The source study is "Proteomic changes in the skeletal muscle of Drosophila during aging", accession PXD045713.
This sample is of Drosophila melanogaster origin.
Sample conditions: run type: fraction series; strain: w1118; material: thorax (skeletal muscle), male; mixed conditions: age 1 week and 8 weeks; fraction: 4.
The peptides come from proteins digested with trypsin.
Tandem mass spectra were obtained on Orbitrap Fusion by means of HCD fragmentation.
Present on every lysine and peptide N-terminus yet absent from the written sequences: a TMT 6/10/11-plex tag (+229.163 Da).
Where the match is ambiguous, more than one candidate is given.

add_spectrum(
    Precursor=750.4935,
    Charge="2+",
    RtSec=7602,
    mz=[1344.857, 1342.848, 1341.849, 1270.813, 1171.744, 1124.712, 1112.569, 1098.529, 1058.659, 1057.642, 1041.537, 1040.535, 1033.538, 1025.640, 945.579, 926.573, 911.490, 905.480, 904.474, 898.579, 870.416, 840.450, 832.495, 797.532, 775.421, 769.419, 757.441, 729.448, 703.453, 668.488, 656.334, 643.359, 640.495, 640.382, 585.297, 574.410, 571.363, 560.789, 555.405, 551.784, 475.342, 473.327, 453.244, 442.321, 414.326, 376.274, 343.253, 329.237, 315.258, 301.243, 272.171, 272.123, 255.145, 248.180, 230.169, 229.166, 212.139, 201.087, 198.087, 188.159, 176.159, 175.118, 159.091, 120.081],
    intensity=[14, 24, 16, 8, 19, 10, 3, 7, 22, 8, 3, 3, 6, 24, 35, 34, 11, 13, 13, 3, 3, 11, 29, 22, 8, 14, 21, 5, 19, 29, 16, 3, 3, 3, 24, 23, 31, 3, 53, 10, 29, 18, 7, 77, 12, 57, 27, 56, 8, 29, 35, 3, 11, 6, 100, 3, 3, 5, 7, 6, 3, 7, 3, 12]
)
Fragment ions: 376.274 = y(1) +K | 475.342 = y(2) +V | 574.410 = y(3) +V | 703.453 = y(4) +E | 832.495 = y(5) +E | 945.579 = y(6) +L | 1058.659 = y(7) +L | 1171.744 = y(8) +L | 329.237 = b(1) +V | 442.321 = b(2) +L | 555.405 = b(3) +L | 668.488 = b(4) +L | 797.532 = b(5) +E | 926.573 = b(6) +E | 1025.640 = b(7) +V | 1124.712 = b(8) +V | 301.243 = a(1) | 414.326 = a(2) | 640.495 = a(4) | 898.579 = a(6) | 230.169 = tag ion
Best candidate: VLLLEEVVK (0.99)
Mods: only the fixed ones
Monoisotopic mass: 1498.9740 Da
Cleavages seen: 8 of 8
Protein: (S)-3-amino-2-methylpropionate transaminase (Gabat, Q8MYV0)
Protein positions: 376-384
Order not fixed by the main ion series: none